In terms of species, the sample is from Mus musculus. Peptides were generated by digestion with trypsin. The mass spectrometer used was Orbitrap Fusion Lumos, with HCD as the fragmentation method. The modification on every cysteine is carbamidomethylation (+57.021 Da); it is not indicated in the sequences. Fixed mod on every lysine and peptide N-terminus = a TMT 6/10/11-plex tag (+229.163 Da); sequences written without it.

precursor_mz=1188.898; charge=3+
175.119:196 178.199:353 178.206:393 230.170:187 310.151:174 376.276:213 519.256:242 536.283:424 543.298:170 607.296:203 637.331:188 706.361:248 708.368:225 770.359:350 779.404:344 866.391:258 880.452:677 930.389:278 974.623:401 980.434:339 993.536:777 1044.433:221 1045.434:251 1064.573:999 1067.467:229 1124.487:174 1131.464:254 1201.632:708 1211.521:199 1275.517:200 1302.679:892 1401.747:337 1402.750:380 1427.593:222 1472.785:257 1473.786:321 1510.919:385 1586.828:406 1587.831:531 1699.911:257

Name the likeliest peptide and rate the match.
{"M(+15.99)ETYCNSGSTDTSSVINAVTHALTAATPYTR": 0.99}

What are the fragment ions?
1064.57 → y10
1302.68 → y12
993.54 → y9
1201.63 → y11
880.45 → y8
1587.83 → y15 iso1
536.28 → y4
1586.83 → y15
1402.75 → y13 iso1
770.36 → b4
779.40 → y7
980.43 → b6-CH4SO
1401.75 → y13
1473.79 → y14 iso1
930.39 → b5
866.39 → b5-CH4SO
1699.91 → y16
1472.79 → y14
1131.46 → b7
1045.43 → b6 iso1
706.36 → b4-CH4SO
519.26 → y4-NH3
1067.47 → b7-CH4SO
708.37 → y6
1427.59 → b11-CH4SO
1044.43 → b6
607.30 → b3
1275.52 → b9
1211.52 → b9-CH4SO
175.12 → y1
637.33 → y5
230.17 → tag ion
1124.49 → b8-CH4SO
310.15 → int THA
543.30 → b3-CH4SO

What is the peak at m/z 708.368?
Assignment for m/z 708.368: y6, i.e. the last 6 residues (ATPYTR), charge 1+.

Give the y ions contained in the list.
y1, y4, y5, y6, y7, y8, y9, y10, y11, y12, y13, y14, y15 and y16.

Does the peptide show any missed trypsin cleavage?
No missed cleavages.

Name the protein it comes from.
D-beta-hydroxybutyrate dehydrogenase, mitochondrial (Bdh1, Q80XN0), residues 284 to 314.